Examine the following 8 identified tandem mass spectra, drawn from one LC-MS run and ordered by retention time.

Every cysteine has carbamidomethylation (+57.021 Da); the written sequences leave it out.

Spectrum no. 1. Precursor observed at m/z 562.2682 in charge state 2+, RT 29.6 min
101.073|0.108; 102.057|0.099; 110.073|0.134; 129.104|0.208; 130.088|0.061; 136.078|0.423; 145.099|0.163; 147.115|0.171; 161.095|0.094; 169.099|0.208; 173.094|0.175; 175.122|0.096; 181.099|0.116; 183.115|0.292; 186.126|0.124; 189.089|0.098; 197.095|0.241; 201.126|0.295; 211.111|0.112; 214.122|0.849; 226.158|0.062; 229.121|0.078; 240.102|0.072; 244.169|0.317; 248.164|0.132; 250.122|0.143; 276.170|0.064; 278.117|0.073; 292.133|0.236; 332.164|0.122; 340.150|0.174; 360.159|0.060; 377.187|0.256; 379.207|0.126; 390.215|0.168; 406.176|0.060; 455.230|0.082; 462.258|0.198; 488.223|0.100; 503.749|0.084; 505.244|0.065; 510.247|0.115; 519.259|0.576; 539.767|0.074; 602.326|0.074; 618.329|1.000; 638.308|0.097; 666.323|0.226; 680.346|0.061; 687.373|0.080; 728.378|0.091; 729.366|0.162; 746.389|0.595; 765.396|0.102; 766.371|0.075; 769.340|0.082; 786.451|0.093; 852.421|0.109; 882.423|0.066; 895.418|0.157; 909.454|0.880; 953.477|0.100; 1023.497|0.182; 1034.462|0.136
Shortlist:
#1 EVEQQMMTK	0.90
Elemental formula: C45H78N12O17S2 | Error: +15.0 ppm | Matched intensity: 15% | Protein match: Chorismate synthase (aroC, A0A2R8A3T9) | Measured neutral mass: 1122.522 Da
Ions assigned:
101.073|0.108 Q immonium; 102.057|0.099 a1; 110.073|0.134 unknown; 129.104|0.208 y1-H2O; 130.088|0.061 y1-NH3; 136.078|0.423 unknown; 145.099|0.163 unknown; 147.115|0.171 y1; 161.095|0.094 unknown; 169.099|0.208 unknown; 173.094|0.175 unknown; 175.122|0.096 unknown; 181.099|0.116 unknown; 183.115|0.292 unknown; 186.126|0.124 unknown; 189.089|0.098 unknown; 197.095|0.241 unknown; 201.126|0.295 a2; 211.111|0.112 b2-H2O; 214.122|0.849 unknown; 226.158|0.062 unknown; 229.121|0.078 b2; 240.102|0.072 unknown; 244.169|0.317 unknown; 248.164|0.132 y2; 250.122|0.143 unknown; 276.170|0.064 unknown; 278.117|0.073 unknown; 292.133|0.236 unknown; 332.164|0.122 unknown; 340.150|0.174 unknown; 360.159|0.060 unknown; 377.187|0.256 unknown; 379.207|0.126 y3; 390.215|0.168 unknown; 406.176|0.060 unknown; 455.230|0.082 unknown; 462.258|0.198 unknown; 488.223|0.100 unknown; 503.749|0.084 unknown; 505.244|0.065 unknown; 510.247|0.115 y4; 519.259|0.576 unknown; 539.767|0.074 unknown; 602.326|0.074 unknown; 618.329|1.000 unknown; 638.308|0.097 y5; 666.323|0.226 unknown; 680.346|0.061 unknown; 687.373|0.080 unknown; 728.378|0.091 unknown; 729.366|0.162 unknown; 746.389|0.595 unknown; 765.396|0.102 unknown; 766.371|0.075 y6; 769.340|0.082 unknown; 786.451|0.093 unknown; 852.421|0.109 unknown; 882.423|0.066 unknown; 895.418|0.157 y7; 909.454|0.880 unknown; 953.477|0.100 unknown; 1023.497|0.182 unknown; 1034.462|0.136 unknown
Probably mixed in: VNYQVENTR (2+, m/z 561.79): 175.122 = y1; 214.122 = b2; 276.170 = y2; 377.187 = b3; 390.215 = y3; 505.244 = b4; 519.259 = y4; 618.329 = y5; 746.389 = y6; 909.454 = y7; 1023.497 = y8

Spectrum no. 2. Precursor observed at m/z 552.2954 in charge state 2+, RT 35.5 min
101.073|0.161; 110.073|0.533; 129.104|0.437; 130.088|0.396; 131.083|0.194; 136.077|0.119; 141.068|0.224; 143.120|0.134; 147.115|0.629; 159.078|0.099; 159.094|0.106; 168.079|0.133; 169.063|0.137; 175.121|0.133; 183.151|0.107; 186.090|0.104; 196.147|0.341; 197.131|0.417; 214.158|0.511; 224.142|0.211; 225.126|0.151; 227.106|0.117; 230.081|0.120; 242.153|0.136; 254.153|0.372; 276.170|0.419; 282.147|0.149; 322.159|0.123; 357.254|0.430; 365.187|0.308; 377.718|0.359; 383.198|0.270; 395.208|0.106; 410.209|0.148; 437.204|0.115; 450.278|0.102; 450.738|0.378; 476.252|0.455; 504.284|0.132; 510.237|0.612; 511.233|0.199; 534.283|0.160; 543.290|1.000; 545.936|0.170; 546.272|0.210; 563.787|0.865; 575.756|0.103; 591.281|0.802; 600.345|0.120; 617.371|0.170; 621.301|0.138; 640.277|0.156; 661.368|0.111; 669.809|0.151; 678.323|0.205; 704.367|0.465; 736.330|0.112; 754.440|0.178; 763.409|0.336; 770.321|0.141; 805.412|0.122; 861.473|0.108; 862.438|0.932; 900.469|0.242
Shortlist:
#1 QLGTLDAETR	0.99
Elemental formula: C45H78N14O18 | Error: +13.0 ppm | Matched intensity: 34% | Protein match: GGDEF domain-containing protein (CKN69_04570, A0A2R8A3K1) | Measured neutral mass: 1102.576 Da
Ions assigned:
101.073|0.161 a1; 110.073|0.533 unknown; 129.104|0.437 unknown; 130.088|0.396 unknown; 131.083|0.194 unknown; 136.077|0.119 unknown; 141.068|0.224 unknown; 143.120|0.134 unknown; 147.115|0.629 unknown; 159.078|0.099 unknown; 159.094|0.106 unknown; 168.079|0.133 unknown; 169.063|0.137 unknown; 175.121|0.133 y1; 183.151|0.107 unknown; 186.090|0.104 unknown; 196.147|0.341 unknown; 197.131|0.417 unknown; 214.158|0.511 a2; 224.142|0.211 b2-H2O; 225.126|0.151 b2-NH3; 227.106|0.117 unknown; 230.081|0.120 unknown; 242.153|0.136 b2; 254.153|0.372 unknown; 276.170|0.419 y2; 282.147|0.149 b3-NH3; 322.159|0.123 unknown; 357.254|0.430 unknown; 365.187|0.308 unknown; 377.718|0.359 unknown; 383.198|0.270 b4-NH3; 395.208|0.106 unknown; 410.209|0.148 unknown; 437.204|0.115 unknown; 450.278|0.102 unknown; 450.738|0.378 unknown; 476.252|0.455 y4; 504.284|0.132 unknown; 510.237|0.612 unknown; 511.233|0.199 unknown; 534.283|0.160 unknown; 543.290|1.000 precursor-H2O++; 545.936|0.170 unknown; 546.272|0.210 unknown; 563.787|0.865 unknown; 575.756|0.103 unknown; 591.281|0.802 y5; 600.345|0.120 unknown; 617.371|0.170 unknown; 621.301|0.138 unknown; 640.277|0.156 unknown; 661.368|0.111 unknown; 669.809|0.151 unknown; 678.323|0.205 unknown; 704.367|0.465 y6; 736.330|0.112 unknown; 754.440|0.178 unknown; 763.409|0.336 unknown; 770.321|0.141 unknown; 805.412|0.122 y7; 861.473|0.108 unknown; 862.438|0.932 y8; 900.469|0.242 unknown
Probably mixed in: QGINDPEHYNEPLK (3+, m/z 551.94): 147.115 = y1; 186.090 = b2; 357.254 = y3; 600.345 = y5; 763.409 = y6; 900.469 = y7

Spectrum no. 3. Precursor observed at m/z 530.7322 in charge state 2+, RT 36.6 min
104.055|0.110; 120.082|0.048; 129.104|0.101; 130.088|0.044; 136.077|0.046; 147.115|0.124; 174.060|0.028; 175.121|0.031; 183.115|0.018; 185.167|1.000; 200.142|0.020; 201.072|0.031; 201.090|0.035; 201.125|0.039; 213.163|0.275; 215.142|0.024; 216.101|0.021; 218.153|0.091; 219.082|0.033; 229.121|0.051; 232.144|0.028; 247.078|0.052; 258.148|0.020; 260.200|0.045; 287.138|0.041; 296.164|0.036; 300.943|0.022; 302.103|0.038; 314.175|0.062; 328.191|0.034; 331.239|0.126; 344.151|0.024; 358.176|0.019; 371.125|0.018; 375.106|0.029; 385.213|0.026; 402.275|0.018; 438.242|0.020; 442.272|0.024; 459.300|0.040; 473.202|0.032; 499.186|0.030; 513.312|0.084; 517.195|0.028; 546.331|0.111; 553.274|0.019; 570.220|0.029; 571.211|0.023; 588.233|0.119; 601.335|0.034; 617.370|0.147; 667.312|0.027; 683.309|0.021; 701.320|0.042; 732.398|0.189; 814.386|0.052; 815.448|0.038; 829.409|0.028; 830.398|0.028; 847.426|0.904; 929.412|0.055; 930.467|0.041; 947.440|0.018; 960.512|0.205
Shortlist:
#1 MDFNDYQK	0.90
Elemental formula: C46H65N11O16S | Error: +15.7 ppm | Matched intensity: 14% | Measured neutral mass: 1059.450 Da
Ions assigned:
104.055|0.110 M immonium; 120.082|0.048 F immonium; 129.104|0.101 y1-H2O; 130.088|0.044 y1-NH3; 136.077|0.046 Y immonium; 147.115|0.124 y1; 174.060|0.028 unknown; 175.121|0.031 unknown; 183.115|0.018 unknown; 185.167|1.000 unknown; 200.142|0.020 unknown; 201.072|0.031 unknown; 201.090|0.035 unknown; 201.125|0.039 unknown; 213.163|0.275 unknown; 215.142|0.024 unknown; 216.101|0.021 unknown; 218.153|0.091 unknown; 219.082|0.033 a2; 229.121|0.051 unknown; 232.144|0.028 unknown; 247.078|0.052 b2; 258.148|0.020 y2-NH3; 260.200|0.045 unknown; 287.138|0.041 unknown; 296.164|0.036 unknown; 300.943|0.022 unknown; 302.103|0.038 unknown; 314.175|0.062 unknown; 328.191|0.034 unknown; 331.239|0.126 unknown; 344.151|0.024 unknown; 358.176|0.019 unknown; 371.125|0.018 unknown; 375.106|0.029 unknown; 385.213|0.026 unknown; 402.275|0.018 unknown; 438.242|0.020 y3; 442.272|0.024 unknown; 459.300|0.040 unknown; 473.202|0.032 unknown; 499.186|0.030 unknown; 513.312|0.084 unknown; 517.195|0.028 unknown; 546.331|0.111 unknown; 553.274|0.019 y4; 570.220|0.029 unknown; 571.211|0.023 unknown; 588.233|0.119 unknown; 601.335|0.034 unknown; 617.370|0.147 unknown; 667.312|0.027 y5; 683.309|0.021 unknown; 701.320|0.042 unknown; 732.398|0.189 unknown; 814.386|0.052 y6; 815.448|0.038 unknown; 829.409|0.028 unknown; 830.398|0.028 unknown; 847.426|0.904 unknown; 929.412|0.055 y7; 930.467|0.041 unknown; 947.440|0.018 unknown; 960.512|0.205 unknown

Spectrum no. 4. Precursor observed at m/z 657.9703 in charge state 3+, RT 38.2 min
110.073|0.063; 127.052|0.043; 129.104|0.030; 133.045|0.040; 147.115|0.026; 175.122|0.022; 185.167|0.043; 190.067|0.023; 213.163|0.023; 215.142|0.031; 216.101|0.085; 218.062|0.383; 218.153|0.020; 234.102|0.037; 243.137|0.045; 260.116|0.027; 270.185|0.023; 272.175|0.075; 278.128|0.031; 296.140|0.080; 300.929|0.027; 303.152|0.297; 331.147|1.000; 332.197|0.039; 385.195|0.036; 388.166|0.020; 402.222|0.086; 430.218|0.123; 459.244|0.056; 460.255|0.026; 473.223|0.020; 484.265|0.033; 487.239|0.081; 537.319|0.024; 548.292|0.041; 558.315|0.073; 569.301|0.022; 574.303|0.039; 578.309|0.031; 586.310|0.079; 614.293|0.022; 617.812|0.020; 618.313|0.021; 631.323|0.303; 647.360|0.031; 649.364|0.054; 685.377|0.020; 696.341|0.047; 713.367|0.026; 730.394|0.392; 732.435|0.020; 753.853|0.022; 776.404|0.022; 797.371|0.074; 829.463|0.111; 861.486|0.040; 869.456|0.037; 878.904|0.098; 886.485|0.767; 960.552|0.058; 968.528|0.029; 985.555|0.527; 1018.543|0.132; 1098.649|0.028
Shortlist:
#1 TNYSDGRDESAEVFEPR	0.90
Elemental formula: C82H122N24O33 | Error: +14.4 ppm | Matched intensity: 8% | Protein match: Signal peptidase I (lepB, A0A2R8A0B8) | Measured neutral mass: 1970.889 Da
Ions assigned:
110.073|0.063 unknown; 127.052|0.043 unknown; 129.104|0.030 unknown; 133.045|0.040 unknown; 147.115|0.026 unknown; 175.122|0.022 y1; 185.167|0.043 unknown; 190.067|0.023 unknown; 213.163|0.023 unknown; 215.142|0.031 unknown; 216.101|0.085 b2; 218.062|0.383 unknown; 218.153|0.020 unknown; 234.102|0.037 unknown; 243.137|0.045 unknown; 260.116|0.027 unknown; 270.185|0.023 unknown; 272.175|0.075 y2; 278.128|0.031 unknown; 296.140|0.080 unknown; 300.929|0.027 unknown; 303.152|0.297 unknown; 331.147|1.000 unknown; 332.197|0.039 unknown; 385.195|0.036 unknown; 388.166|0.020 unknown; 402.222|0.086 unknown; 430.218|0.123 unknown; 459.244|0.056 unknown; 460.255|0.026 unknown; 473.223|0.020 unknown; 484.265|0.033 unknown; 487.239|0.081 unknown; 537.319|0.024 unknown; 548.292|0.041 y4; 558.315|0.073 unknown; 569.301|0.022 unknown; 574.303|0.039 unknown; 578.309|0.031 unknown; 586.310|0.079 unknown; 614.293|0.022 unknown; 617.812|0.020 unknown; 618.313|0.021 unknown; 631.323|0.303 unknown; 647.360|0.031 y5; 649.364|0.054 unknown; 685.377|0.020 unknown; 696.341|0.047 y12++; 713.367|0.026 unknown; 730.394|0.392 unknown; 732.435|0.020 unknown; 753.853|0.022 y13++; 776.404|0.022 y6; 797.371|0.074 y14++; 829.463|0.111 unknown; 861.486|0.040 unknown; 869.456|0.037 unknown; 878.904|0.098 y15++; 886.485|0.767 unknown; 960.552|0.058 unknown; 968.528|0.029 unknown; 985.555|0.527 unknown; 1018.543|0.132 unknown; 1098.649|0.028 unknown
Probably mixed in: CGIVGVVGNQNAK (2+, m/z 658.35): 147.115 = y1; 218.062 = b2; 218.153 = y2; 331.147 = b3; 332.197 = y3; 430.218 = b4; 460.255 = y4; 487.239 = b5; 574.303 = y5; 586.310 = b6; 631.323 = y6; 685.377 = b7; 730.394 = y7; 829.463 = y8; 886.485 = y9; 985.555 = y10

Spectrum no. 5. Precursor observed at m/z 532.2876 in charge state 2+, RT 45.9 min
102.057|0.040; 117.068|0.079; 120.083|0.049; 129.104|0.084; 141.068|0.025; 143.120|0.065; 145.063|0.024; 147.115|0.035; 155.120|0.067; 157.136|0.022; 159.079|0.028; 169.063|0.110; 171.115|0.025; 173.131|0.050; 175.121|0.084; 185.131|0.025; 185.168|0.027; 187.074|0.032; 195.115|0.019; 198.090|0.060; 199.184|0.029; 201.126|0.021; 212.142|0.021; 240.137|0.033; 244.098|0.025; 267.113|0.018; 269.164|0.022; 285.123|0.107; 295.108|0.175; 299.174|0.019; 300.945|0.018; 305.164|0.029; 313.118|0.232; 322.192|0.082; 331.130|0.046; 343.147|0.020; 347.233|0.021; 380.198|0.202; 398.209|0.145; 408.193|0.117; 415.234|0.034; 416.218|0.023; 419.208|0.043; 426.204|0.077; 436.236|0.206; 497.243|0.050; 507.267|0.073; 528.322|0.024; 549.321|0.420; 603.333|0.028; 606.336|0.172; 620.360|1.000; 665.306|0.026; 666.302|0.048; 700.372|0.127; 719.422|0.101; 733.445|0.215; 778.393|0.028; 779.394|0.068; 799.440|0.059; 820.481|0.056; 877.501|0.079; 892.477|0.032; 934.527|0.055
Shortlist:
#1 EGGSIALNFR	0.99
Elemental formula: C46H74N14O15 | Error: +13.9 ppm | Matched intensity: 60% | Measured neutral mass: 1062.561 Da
Ions assigned:
102.057|0.040 a1; 117.068|0.079 internal GS-CO; 120.083|0.049 F immonium; 129.104|0.084 unknown; 141.068|0.025 unknown; 143.120|0.065 unknown; 145.063|0.024 internal GS; 147.115|0.035 unknown; 155.120|0.067 unknown; 157.136|0.022 internal IA-CO; 159.079|0.028 a2; 169.063|0.110 b2-H2O; 171.115|0.025 unknown; 173.131|0.050 internal SI-CO; 175.121|0.084 y1; 185.131|0.025 internal IA; 185.168|0.027 unknown; 187.074|0.032 b2; 195.115|0.019 unknown; 198.090|0.060 unknown; 199.184|0.029 unknown; 201.126|0.021 internal SI; 212.142|0.021 unknown; 240.137|0.033 unknown; 244.098|0.025 b3; 267.113|0.018 unknown; 269.164|0.022 unknown; 285.123|0.107 unknown; 295.108|0.175 unknown; 299.174|0.019 internal ALN; 300.945|0.018 unknown; 305.164|0.029 y2-NH3; 313.118|0.232 b4-H2O; 322.192|0.082 y2; 331.130|0.046 b4; 343.147|0.020 unknown; 347.233|0.021 unknown; 380.198|0.202 unknown; 398.209|0.145 unknown; 408.193|0.117 unknown; 415.234|0.034 unknown; 416.218|0.023 unknown; 419.208|0.043 y3-NH3; 426.204|0.077 b5-H2O; 436.236|0.206 y3; 497.243|0.050 b6-H2O; 507.267|0.073 unknown; 528.322|0.024 unknown; 549.321|0.420 y4; 603.333|0.028 y5-NH3; 606.336|0.172 unknown; 620.360|1.000 y5; 665.306|0.026 unknown; 666.302|0.048 unknown; 700.372|0.127 unknown; 719.422|0.101 unknown; 733.445|0.215 y6; 778.393|0.028 unknown; 779.394|0.068 unknown; 799.440|0.059 unknown; 820.481|0.056 y7; 877.501|0.079 y8; 892.477|0.032 unknown; 934.527|0.055 y9

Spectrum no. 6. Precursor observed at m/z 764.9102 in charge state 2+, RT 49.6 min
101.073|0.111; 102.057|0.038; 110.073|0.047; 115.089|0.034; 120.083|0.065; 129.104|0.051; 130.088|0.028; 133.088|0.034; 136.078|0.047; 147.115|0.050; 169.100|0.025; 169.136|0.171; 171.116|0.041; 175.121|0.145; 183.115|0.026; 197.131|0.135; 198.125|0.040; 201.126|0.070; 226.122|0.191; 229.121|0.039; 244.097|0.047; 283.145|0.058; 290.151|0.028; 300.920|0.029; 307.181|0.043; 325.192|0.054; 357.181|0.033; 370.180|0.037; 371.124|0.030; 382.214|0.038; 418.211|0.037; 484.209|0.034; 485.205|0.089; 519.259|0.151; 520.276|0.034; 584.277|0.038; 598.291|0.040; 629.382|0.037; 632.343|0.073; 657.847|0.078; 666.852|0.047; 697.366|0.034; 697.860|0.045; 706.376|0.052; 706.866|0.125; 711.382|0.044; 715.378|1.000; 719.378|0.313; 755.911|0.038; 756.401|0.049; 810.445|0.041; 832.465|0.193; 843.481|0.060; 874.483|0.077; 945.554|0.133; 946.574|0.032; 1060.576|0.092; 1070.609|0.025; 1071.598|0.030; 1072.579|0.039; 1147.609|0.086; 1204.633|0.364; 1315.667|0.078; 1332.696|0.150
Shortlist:
#1 VPQGSDLLSITQDR	0.99
Elemental formula: C64H109N19O24 | Error: +10.8 ppm | Matched intensity: 82% | Protein match: N5-carboxyaminoimidazole ribonucleotide synthase (purK, A0AAW8RAD9) | Measured neutral mass: 1527.806 Da
Ions assigned:
101.073|0.111 Q immonium; 102.057|0.038 unknown; 110.073|0.047 unknown; 115.089|0.034 unknown; 120.083|0.065 unknown; 129.104|0.051 unknown; 130.088|0.028 unknown; 133.088|0.034 unknown; 136.078|0.047 unknown; 147.115|0.050 unknown; 169.100|0.025 unknown; 169.136|0.171 a2; 171.116|0.041 unknown; 175.121|0.145 y1; 183.115|0.026 internal LS-H2O; 197.131|0.135 b2; 198.125|0.040 internal PQ-CO; 201.126|0.070 internal LS; 226.122|0.191 internal PQ; 229.121|0.039 internal DL; 244.097|0.047 internal QD; 283.145|0.058 internal PQG; 290.151|0.028 y2; 300.920|0.029 unknown; 307.181|0.043 b3-H2O; 325.192|0.054 b3; 357.181|0.033 unknown; 370.180|0.037 internal PQGS; 371.124|0.030 unknown; 382.214|0.038 b4; 418.211|0.037 y3; 484.209|0.034 unknown; 485.205|0.089 internal PQGSD; 519.259|0.151 y4; 520.276|0.034 unknown; 584.277|0.038 b6; 598.291|0.040 internal PQGSDL; 629.382|0.037 unknown; 632.343|0.073 y5; 657.847|0.078 y12-H2O++; 666.852|0.047 y12++; 697.366|0.034 b7; 697.860|0.045 unknown; 706.376|0.052 y13-H2O++; 706.866|0.125 y13-NH3++; 711.382|0.044 unknown; 715.378|1.000 y13++; 719.378|0.313 y6; 755.911|0.038 precursor-H2O++; 756.401|0.049 precursor-NH3++; 810.445|0.041 b8; 832.465|0.193 y7; 843.481|0.060 unknown; 874.483|0.077 unknown; 945.554|0.133 y8; 946.574|0.032 unknown; 1060.576|0.092 y9; 1070.609|0.025 unknown; 1071.598|0.030 unknown; 1072.579|0.039 unknown; 1147.609|0.086 y10; 1204.633|0.364 y11; 1315.667|0.078 y12-NH3; 1332.696|0.150 y12

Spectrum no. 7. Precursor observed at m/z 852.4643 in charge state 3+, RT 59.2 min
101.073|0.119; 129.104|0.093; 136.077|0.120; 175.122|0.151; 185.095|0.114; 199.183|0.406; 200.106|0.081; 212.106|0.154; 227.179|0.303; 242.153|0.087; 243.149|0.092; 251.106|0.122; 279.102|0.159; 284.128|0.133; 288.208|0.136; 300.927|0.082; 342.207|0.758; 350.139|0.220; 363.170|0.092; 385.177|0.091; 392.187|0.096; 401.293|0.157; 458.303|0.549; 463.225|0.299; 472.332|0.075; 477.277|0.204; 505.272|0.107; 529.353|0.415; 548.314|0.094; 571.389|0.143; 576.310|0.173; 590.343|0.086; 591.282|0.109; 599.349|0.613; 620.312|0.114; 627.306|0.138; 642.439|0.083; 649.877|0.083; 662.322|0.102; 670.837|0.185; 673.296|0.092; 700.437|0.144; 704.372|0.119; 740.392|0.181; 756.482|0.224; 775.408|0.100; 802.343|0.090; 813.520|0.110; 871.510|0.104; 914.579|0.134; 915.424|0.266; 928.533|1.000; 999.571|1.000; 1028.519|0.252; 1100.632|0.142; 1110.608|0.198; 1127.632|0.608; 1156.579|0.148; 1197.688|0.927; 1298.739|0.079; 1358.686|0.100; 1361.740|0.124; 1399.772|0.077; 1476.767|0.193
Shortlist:
#1 NKEWDELLQTTPGETLEIPTLK	0.90
Elemental formula: C114H183N27O39 | Error: +21.3 ppm | Matched intensity: 42% | Measured neutral mass: 2554.371 Da
Ions assigned:
101.073|0.119 Q immonium; 129.104|0.093 y1-H2O; 136.077|0.120 unknown; 175.122|0.151 unknown; 185.095|0.114 unknown; 199.183|0.406 unknown; 200.106|0.081 unknown; 212.106|0.154 unknown; 227.179|0.303 unknown; 242.153|0.087 unknown; 243.149|0.092 b2; 251.106|0.122 unknown; 279.102|0.159 unknown; 284.128|0.133 internal PGE; 288.208|0.136 unknown; 300.927|0.082 unknown; 342.207|0.758 y6-NH3++; 350.139|0.220 unknown; 363.170|0.092 unknown; 385.177|0.091 internal TPGE; 392.187|0.096 unknown; 401.293|0.157 unknown; 458.303|0.549 y4; 463.225|0.299 unknown; 472.332|0.075 unknown; 477.277|0.204 unknown; 505.272|0.107 unknown; 529.353|0.415 unknown; 548.314|0.094 unknown; 571.389|0.143 y5; 576.310|0.173 unknown; 590.343|0.086 y11-H2O++; 591.282|0.109 unknown; 599.349|0.613 y11++; 620.312|0.114 b10-H2O++; 627.306|0.138 internal PGETLE; 642.439|0.083 unknown; 649.877|0.083 y12++; 662.322|0.102 unknown; 670.837|0.185 b11-H2O++; 673.296|0.092 b5; 700.437|0.144 y6; 704.372|0.119 unknown; 740.392|0.181 unknown; 756.482|0.224 unknown; 775.408|0.100 unknown; 802.343|0.090 b6; 813.520|0.110 y7; 871.510|0.104 unknown; 914.579|0.134 y8; 915.424|0.266 b7; 928.533|1.000 unknown; 999.571|1.000 unknown; 1028.519|0.252 b8; 1100.632|0.142 y10; 1110.608|0.198 unknown; 1127.632|0.608 unknown; 1156.579|0.148 b9; 1197.688|0.927 y11; 1298.739|0.079 y12; 1358.686|0.100 b11; 1361.740|0.124 unknown; 1399.772|0.077 y13; 1476.767|0.193 unknown
Probably mixed in: LLDYAQAGDNIGALLR (2+, m/z 851.97): 175.122 = y1; 227.179 = b2; 288.208 = y2; 401.293 = y3; 472.332 = y4; 505.272 = b4; 529.353 = y5; 576.310 = b5; 642.439 = y6; 704.372 = b6; 756.482 = y7; 775.408 = b7; 871.510 = y8; 928.533 = y9; 999.571 = y10; 1127.632 = y11; 1361.740 = y13; 1476.767 = y14

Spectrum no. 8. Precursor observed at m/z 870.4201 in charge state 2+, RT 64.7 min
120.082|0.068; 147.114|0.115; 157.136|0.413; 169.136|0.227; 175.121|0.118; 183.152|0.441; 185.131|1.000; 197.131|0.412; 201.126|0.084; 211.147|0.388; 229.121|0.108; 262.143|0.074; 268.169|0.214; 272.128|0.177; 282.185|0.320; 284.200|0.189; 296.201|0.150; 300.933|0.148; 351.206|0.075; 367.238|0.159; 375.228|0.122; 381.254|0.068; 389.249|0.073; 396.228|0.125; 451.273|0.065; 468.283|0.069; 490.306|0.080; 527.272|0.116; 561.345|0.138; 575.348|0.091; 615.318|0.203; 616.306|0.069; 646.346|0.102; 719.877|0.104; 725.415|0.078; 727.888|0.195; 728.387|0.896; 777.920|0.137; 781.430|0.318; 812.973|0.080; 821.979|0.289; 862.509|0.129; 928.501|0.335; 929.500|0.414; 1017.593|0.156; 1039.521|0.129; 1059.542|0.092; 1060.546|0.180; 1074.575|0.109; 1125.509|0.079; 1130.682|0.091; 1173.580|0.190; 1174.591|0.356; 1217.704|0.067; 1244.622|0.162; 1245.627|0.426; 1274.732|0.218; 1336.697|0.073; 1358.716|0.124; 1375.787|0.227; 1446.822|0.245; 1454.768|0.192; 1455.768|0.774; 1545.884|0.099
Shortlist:
#1 DLLCLTMFMPQNEK	0.90
Elemental formula: C75H122N18O23S3 | Error: +9.4 ppm | Matched intensity: 5% | Measured neutral mass: 1738.826 Da
Ions assigned:
120.082|0.068 F immonium; 147.114|0.115 y1; 157.136|0.413 unknown; 169.136|0.227 unknown; 175.121|0.118 unknown; 183.152|0.441 unknown; 185.131|1.000 unknown; 197.131|0.412 unknown; 201.126|0.084 a2; 211.147|0.388 unknown; 229.121|0.108 b2; 262.143|0.074 unknown; 268.169|0.214 unknown; 272.128|0.177 unknown; 282.185|0.320 unknown; 284.200|0.189 unknown; 296.201|0.150 unknown; 300.933|0.148 unknown; 351.206|0.075 unknown; 367.238|0.159 unknown; 375.228|0.122 unknown; 381.254|0.068 unknown; 389.249|0.073 unknown; 396.228|0.125 unknown; 451.273|0.065 unknown; 468.283|0.069 unknown; 490.306|0.080 unknown; 527.272|0.116 unknown; 561.345|0.138 unknown; 575.348|0.091 unknown; 615.318|0.203 b5; 616.306|0.069 unknown; 646.346|0.102 unknown; 719.877|0.104 unknown; 725.415|0.078 unknown; 727.888|0.195 unknown; 728.387|0.896 unknown; 777.920|0.137 unknown; 781.430|0.318 unknown; 812.973|0.080 unknown; 821.979|0.289 unknown; 862.509|0.129 unknown; 928.501|0.335 unknown; 929.500|0.414 unknown; 1017.593|0.156 unknown; 1039.521|0.129 unknown; 1059.542|0.092 unknown; 1060.546|0.180 unknown; 1074.575|0.109 unknown; 1125.509|0.079 b9; 1130.682|0.091 unknown; 1173.580|0.190 unknown; 1174.591|0.356 unknown; 1217.704|0.067 unknown; 1244.622|0.162 unknown; 1245.627|0.426 unknown; 1274.732|0.218 unknown; 1336.697|0.073 unknown; 1358.716|0.124 unknown; 1375.787|0.227 unknown; 1446.822|0.245 unknown; 1454.768|0.192 unknown; 1455.768|0.774 unknown; 1545.884|0.099 unknown

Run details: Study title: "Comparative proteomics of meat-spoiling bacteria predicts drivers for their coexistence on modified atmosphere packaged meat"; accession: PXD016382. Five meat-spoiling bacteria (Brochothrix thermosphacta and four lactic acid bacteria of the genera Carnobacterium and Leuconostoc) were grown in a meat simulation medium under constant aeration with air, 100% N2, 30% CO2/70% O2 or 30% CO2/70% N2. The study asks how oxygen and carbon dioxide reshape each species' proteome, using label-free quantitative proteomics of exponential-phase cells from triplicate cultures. The sample: material: bacterial cells; medium: meat simulation medium; time: exponential growth phase. The proteins underwent trypsin digestion. MS instrument: Q Exactive HF-X | fragmentation: HCD.